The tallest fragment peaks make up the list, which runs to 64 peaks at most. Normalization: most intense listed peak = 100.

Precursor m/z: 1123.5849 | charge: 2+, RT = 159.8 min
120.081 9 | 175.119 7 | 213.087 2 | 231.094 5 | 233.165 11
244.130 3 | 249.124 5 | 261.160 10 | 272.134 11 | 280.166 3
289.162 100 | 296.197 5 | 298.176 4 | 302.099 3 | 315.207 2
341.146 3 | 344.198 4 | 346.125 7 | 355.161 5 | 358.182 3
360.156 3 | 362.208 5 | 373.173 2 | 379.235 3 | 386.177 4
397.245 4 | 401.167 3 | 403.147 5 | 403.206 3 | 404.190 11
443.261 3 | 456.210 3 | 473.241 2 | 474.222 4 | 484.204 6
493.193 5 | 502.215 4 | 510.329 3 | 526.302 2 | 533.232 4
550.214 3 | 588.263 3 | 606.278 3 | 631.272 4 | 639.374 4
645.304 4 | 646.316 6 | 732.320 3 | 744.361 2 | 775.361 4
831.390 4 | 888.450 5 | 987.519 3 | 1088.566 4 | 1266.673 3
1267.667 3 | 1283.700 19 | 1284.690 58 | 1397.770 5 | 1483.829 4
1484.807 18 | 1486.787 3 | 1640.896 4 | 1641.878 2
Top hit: IFTEDGVSIPVTVIEIEN(+0.98)NR
Confidence: near certain
Not ruled out: none
Modifications: deamidation on N18 | Molecular formula: C99H160N24O35 | Precursor error: +3.3 ppm | Explained intensity: 78% | Bond coverage: 15 of 19 | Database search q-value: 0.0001 | Species: Proteus mirabilis | Stretches of unproven order: I1-F2, E4-D5, G6-V7, P10-V11
Interpreted peaks:
120.081 9 Imm-F | 175.119 7 y1 | 213.087 2 none | 231.094 5 none | 233.165 11 a2
244.130 3 GVS internal | 249.124 5 FT internal | 261.160 10 b2 | 272.134 11 y2-NH3 | 280.166 3 SIP-H2O internal
289.162 100 y2 | 296.197 5 none | 298.176 4 SIP internal | 302.099 3 EDG internal | 315.207 2 none
341.146 3 none | 344.198 4 b3-H2O | 346.125 7 TED internal | 355.161 5 none | 358.182 3 none
360.156 3 none | 362.208 5 b3 | 373.173 2 none | 379.235 3 none | 386.177 4 y3-H2O
397.245 4 VSIP internal | 401.167 3 EDGV internal | 403.147 5 TEDG internal | 403.206 3 none | 404.190 11 y3
443.261 3 none | 456.210 3 none | 473.241 2 b4-H2O | 474.222 4 none | 484.204 6 none
493.193 5 FTED internal | 502.215 4 none | 510.329 3 PVTVI internal | 526.302 2 none | 533.232 4 y4
550.214 3 none | 588.263 3 b5-H2O | 606.278 3 b5 | 631.272 4 none | 639.374 4 PVTVIE internal
645.304 4 none | 646.316 6 y5 | 732.320 3 none | 744.361 2 b7-H2O | 775.361 4 y6
831.390 4 b8-H2O | 888.450 5 y7 | 987.519 3 y8 | 1088.566 4 y9 | 1266.673 3 y11-H2O
1267.667 3 y11-NH3 | 1283.700 19 none | 1284.690 58 y11 | 1397.770 5 y12 | 1483.829 4 none
1484.807 18 y13 | 1486.787 3 none | 1640.896 4 y15 | 1641.878 2 none

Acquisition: The study covers Candida albicans and Proteus mirabilis HI4320. Sample details: strain: HI4320; medium: KBM cell culture medium; treatment: none (unconditioned medium); time: 5 h. The proteins underwent trypsin digestion. Instrument of acquisition: Q Exactive HF.